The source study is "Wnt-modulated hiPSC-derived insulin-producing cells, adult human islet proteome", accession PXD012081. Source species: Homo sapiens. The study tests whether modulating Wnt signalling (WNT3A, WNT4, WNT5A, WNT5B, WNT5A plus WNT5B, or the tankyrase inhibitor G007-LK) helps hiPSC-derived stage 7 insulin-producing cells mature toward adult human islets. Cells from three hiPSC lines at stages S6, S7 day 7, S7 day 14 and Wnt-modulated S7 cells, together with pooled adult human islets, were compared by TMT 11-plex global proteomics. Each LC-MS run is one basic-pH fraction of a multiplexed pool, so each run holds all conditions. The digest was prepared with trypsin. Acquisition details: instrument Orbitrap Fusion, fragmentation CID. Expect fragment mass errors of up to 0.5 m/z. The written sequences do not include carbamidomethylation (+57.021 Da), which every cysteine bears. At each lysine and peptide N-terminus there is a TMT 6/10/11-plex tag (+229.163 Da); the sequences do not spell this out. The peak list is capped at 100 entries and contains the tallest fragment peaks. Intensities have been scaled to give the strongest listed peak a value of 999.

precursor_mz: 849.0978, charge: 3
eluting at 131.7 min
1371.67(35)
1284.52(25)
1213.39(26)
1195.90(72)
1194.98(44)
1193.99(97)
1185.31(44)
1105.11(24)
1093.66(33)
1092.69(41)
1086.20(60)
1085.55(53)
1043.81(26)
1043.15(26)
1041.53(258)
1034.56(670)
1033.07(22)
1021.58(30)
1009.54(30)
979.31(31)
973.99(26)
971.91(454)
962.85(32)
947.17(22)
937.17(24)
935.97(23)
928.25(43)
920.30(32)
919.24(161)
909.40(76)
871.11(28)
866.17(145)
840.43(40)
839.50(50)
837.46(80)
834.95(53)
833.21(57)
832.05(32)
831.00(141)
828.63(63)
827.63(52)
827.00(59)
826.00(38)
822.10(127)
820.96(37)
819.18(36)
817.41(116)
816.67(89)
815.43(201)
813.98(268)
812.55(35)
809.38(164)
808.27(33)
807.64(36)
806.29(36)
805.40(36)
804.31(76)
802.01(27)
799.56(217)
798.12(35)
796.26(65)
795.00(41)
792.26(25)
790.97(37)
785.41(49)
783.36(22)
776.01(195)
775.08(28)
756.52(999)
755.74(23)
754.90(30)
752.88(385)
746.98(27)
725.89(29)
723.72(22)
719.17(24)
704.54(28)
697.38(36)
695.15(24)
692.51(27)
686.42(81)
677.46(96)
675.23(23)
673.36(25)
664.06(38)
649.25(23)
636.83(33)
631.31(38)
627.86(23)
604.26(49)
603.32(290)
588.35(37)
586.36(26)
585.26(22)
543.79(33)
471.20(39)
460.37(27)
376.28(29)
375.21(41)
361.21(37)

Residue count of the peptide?
20 residues long.

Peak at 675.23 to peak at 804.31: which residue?
A gap of 129.08 fits glutamate (E), residue mass 129.04.

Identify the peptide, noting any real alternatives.
MVQSEDDARQDIIPDVEISR, probability 0.99

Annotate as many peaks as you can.
| m/z | ion |
|---|---|
| 375.21 | y3 |
| 603.32 | y5 |
| 815.43 | y7 |
| 1041.53 | y9 |
| 756.52 | y13++ |
| 813.98 | y14++ |
| 361.21 | b1 |
| 588.35 | b3 |
| 675.23 | b4 |
| 804.31 | b5 |
| 919.24 | b6 |
| 1034.56 | b7 |
| 752.88 | b11++ |
| 809.38 | b12++ |
| 866.17 | b13++ |
| 971.91 | b15++ |
| 686.42 | b10-H2O++ |
| 604.26 | y5 M+1 |
| 805.40 | b5 M+1 |
| 920.30 | b6 M+1 |

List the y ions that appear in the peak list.
y3, y5, y7, y9, y13 and y14.

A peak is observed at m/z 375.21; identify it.
Assignment for m/z 375.21: y3, i.e. the last 3 residues (ISR), charge 1+.

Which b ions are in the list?
b1, b3, b4, b5, b6, b7, b11, b12, b13 and b15.